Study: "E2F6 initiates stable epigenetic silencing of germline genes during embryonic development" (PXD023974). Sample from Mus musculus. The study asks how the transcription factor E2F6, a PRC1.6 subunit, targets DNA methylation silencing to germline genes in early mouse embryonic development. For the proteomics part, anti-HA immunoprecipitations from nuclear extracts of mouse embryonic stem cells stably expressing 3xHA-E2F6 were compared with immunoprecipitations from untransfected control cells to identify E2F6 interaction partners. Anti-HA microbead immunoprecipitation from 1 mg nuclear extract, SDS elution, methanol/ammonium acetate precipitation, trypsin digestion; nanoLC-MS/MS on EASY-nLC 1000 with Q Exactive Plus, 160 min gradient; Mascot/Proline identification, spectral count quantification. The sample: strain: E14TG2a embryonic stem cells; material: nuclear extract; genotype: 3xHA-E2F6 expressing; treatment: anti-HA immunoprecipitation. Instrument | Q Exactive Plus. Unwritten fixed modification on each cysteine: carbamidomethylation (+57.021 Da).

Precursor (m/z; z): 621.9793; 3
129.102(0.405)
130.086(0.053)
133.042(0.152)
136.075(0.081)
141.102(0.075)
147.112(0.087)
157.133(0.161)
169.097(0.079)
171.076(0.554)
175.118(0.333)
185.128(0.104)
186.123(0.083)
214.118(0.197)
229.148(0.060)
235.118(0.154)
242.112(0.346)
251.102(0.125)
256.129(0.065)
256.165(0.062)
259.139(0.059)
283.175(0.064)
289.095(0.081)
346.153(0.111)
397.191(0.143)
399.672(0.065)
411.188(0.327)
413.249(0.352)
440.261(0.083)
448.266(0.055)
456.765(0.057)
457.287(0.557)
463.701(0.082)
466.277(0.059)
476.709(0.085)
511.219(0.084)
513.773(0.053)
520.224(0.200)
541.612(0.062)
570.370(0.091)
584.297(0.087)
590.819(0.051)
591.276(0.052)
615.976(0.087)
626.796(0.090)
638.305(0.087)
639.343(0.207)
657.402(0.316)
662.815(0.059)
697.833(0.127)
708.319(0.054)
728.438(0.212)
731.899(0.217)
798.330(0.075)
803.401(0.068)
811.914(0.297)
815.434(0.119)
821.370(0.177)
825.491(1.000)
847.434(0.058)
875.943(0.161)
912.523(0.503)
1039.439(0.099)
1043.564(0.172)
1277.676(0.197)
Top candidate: [Acetyl]-AGACGKPHMSPASLPGKR [almost certain, 99%]
Monoisotopic mass: 1862.9244 Da; Precursor mass error: -4.4 ppm; Cleavages seen: 14 of 17; Taxon: Mus musculus; Measured neutral mass: 1862.916 Da; Order taken from the database: G5-K6, P15-K17
Peaks accounted for: imm. C(cam) = 133.04, internal PA-CO = 141.10, internal PA = 169.10, b2+ = 171.08, y1+ = 175.12, internal GK = 186.12, a3+ = 214.12, y4++ = 229.15, internal PH = 235.12, b3+ = 242.11, internal SPA = 256.13, internal GKP = 283.18, internal GAC = 289.10, internal CGK = 346.15, b8++ = 411.19, y8++ = 413.25, y4-NH3+ = 440.26, y9++ = 456.77, y4+ = 457.29, b9++ = 476.71, b10-H2O++ = 511.22, y10-NH3++ = 513.77, b10++ = 520.22, y15+++ = 541.61, y5+ = 570.37, y17+++ = 584.30, y11++ = 590.82, p-H2O+++ = 615.98, y12++ = 639.34, y6+ = 657.40, y7+ = 728.44, y14++ = 731.90, y15-NH3++ = 803.40, y15++ = 811.91, b8+ = 821.37, y8+ = 825.49, y16++ = 847.43, y17++ = 875.94, y9+ = 912.52, b10+ = 1039.44, y10+ = 1043.56, y12+ = 1277.68